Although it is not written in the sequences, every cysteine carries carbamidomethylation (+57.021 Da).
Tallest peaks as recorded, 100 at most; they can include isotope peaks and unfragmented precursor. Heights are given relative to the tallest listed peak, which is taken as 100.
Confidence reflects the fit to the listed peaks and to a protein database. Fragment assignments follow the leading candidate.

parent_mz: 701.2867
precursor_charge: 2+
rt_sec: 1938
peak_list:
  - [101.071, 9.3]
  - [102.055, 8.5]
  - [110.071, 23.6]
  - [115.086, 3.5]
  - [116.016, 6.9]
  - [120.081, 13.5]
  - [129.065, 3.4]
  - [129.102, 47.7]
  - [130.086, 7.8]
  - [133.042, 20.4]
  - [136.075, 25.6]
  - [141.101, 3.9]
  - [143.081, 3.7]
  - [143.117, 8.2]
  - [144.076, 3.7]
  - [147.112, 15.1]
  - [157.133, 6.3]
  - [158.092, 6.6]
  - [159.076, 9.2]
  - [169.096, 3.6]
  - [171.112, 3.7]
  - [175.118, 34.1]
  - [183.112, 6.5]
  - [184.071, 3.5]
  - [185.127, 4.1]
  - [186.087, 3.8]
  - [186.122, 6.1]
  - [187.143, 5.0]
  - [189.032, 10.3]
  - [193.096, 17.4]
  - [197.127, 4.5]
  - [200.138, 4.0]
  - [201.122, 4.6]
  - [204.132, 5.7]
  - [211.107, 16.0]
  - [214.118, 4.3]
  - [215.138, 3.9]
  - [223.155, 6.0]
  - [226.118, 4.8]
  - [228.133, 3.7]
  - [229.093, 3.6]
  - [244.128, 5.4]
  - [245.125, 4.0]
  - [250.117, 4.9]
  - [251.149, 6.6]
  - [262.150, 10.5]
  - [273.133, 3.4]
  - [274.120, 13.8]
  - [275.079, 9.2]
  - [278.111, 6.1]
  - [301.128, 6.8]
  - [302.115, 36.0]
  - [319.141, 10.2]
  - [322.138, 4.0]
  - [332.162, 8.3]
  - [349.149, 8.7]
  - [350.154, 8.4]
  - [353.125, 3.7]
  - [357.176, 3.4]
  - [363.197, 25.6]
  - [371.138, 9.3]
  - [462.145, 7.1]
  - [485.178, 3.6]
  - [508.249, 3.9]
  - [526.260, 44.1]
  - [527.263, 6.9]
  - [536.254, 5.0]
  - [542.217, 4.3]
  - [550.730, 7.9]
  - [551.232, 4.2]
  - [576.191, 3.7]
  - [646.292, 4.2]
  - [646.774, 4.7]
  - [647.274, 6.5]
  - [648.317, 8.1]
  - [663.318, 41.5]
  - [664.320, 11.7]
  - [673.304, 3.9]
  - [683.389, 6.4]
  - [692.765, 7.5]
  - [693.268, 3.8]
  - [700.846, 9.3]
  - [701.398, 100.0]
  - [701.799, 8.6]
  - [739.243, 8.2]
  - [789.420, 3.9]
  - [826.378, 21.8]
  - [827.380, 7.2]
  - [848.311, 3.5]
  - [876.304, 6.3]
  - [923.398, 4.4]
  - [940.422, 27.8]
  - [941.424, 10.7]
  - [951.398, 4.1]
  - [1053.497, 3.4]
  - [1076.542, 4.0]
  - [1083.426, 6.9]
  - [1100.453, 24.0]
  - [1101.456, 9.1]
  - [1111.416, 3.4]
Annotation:
y1 +R: 175.12
y2 +S: 262.15
y3 +T: 363.20
y4 +Y: 526.26
y5 +H: 663.32
y5(2+): 332.16
y6 +Y: 826.38
y7 +N: 940.42
y8 +C: 1100.45
y8(2+): 550.73
b1 +[Formyl]-C: 189.03
b2 +L: 302.12
b3 +C: 462.15
b4 +N: 576.19
b5 +Y: 739.24
b6 +H: 876.30
y1-NH3: 158.09
y2-NH3: 245.13
y4-H2O: 508.25
y5-NH3: 646.29
y7-NH3: 923.40
y8-NH3: 1083.43
y8-NH3(2+): 542.22
a2: 274.12
a6: 848.31
parent-NH3(2+): 692.77
int NY-CO: 250.12
int YH-CO: 273.13
int CN: 275.08
int NY: 278.11
int YH: 301.13
imm(H): 110.07
imm(C(cam)): 133.04
imm(Y): 136.08
y4 iso1: 527.26
y8(2+) iso1: 551.23
y5 iso1: 664.32
parent-NH3(2+) iso1: 693.27
y6 iso1: 827.38
y7 iso1: 941.42
y8 iso1: 1101.46
Match: [Formyl]-CLCNYHYTSR - 90%
Modifications: formylation on the N-terminus
Elemental formula: C58H84N18O19S2
Calculated monoisotopic mass: 1400.5602 Da
Precursor error: -0.9 ppm
Intensity explained: 51%
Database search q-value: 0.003
Protein match: Iron starvation induced protein (ISIP2B, B7G9B1)
Protein positions: 147-156
Organism: Phaeodactylum tricornutum
Observed mass: 1400.559 Da

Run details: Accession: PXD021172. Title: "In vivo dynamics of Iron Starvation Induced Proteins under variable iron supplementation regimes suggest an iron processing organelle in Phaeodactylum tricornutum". The sample analysed here came from Phaeodactylum tricornutum. The sample: material: cells. Digested with trypsin. Spectrometer: Q Exactive Plus.